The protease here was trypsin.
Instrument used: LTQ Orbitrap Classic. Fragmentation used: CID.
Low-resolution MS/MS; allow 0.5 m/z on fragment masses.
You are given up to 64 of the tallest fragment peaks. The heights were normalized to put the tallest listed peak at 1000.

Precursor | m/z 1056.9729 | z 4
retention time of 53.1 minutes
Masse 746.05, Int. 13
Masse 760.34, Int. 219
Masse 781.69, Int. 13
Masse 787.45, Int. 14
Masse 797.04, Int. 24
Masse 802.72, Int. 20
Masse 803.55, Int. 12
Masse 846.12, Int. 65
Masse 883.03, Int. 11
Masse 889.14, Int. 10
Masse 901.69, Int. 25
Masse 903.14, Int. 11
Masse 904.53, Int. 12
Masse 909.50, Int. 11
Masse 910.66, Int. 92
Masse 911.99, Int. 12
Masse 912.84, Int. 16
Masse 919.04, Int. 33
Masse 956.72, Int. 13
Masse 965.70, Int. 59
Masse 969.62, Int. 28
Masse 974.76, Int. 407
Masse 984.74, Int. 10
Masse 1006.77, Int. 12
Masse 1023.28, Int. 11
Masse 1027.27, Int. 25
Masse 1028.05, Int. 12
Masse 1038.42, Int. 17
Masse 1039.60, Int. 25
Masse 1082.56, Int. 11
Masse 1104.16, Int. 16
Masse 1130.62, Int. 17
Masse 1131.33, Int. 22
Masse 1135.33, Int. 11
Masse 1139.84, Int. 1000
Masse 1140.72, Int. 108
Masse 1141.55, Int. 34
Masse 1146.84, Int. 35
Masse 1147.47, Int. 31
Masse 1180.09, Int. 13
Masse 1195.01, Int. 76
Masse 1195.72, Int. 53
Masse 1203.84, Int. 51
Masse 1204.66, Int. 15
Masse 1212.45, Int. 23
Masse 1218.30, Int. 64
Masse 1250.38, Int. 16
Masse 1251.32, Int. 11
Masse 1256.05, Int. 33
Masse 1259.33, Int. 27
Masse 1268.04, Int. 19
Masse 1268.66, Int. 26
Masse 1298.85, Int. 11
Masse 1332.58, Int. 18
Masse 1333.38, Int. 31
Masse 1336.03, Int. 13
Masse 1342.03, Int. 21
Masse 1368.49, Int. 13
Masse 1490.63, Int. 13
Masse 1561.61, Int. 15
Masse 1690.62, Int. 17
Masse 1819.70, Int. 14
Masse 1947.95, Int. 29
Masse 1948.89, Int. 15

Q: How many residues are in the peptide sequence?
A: Residues: 37.

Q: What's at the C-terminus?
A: Lysine (K).

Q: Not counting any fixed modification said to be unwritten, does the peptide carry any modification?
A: No.

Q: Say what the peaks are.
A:
y17²⁺ 969.62
y20²⁺ +PQD 1139.84
y20³⁺ 760.34
y21²⁺ +Q 1203.84
b16²⁺ 910.66
b17 +Q 1947.95
b17²⁺ 974.76
b17 isotope 1948.89

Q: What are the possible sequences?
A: MAEELNVEETKDTAEEQPQDDQAEEAAPLTHEEQLEK (very strong, 99%)

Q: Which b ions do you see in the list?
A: b16 and b17.

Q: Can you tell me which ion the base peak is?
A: The ion observed at m/z 1139.84 is y20²⁺. It represents the last 20 residues (PQDDQAEEAAPLTHEEQLEK), charge 2+.